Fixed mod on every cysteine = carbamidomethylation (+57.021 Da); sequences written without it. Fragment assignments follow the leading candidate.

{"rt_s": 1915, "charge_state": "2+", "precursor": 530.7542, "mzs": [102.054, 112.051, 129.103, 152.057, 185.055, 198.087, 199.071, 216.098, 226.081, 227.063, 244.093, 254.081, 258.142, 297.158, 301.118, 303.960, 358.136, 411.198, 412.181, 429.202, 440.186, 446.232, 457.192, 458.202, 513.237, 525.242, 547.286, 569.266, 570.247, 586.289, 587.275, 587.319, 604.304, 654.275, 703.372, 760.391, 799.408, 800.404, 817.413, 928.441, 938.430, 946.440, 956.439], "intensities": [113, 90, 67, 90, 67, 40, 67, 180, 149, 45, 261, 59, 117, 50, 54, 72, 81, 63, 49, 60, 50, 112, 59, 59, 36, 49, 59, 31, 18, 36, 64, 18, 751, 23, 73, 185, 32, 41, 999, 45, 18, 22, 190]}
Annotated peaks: 102.054 -> imm E, 129.103 -> y1-H2O, 216.098 -> a2, 226.081 -> b2-H2O, 227.063 -> b2-NH3, 244.093 -> b2, 258.142 -> y2-NH3, 301.118 -> b3, 358.136 -> b4, 429.202 -> y4-NH3, 440.186 -> b5-NH3, 446.232 -> y4, 547.286 -> y5, 586.289 -> y6-H2O, 587.275 -> y6-NH3, 604.304 -> y6, 654.275 -> b8-H2O, 703.372 -> y7, 760.391 -> y8, 799.408 -> y9-H2O, 800.404 -> y9-NH3, 817.413 -> y9, 928.441 -> y10-H2O
Suggested sequence: NEGGVGTGNQK
Reliability: 99%
Mods: none
Formula: C41H69N15O18

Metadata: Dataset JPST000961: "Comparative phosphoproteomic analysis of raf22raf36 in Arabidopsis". Organism(s): Arabidopsis thaliana. Cleavage enzyme: trypsin. The mass spectrometer used for acquisition was TripleTOF 5600.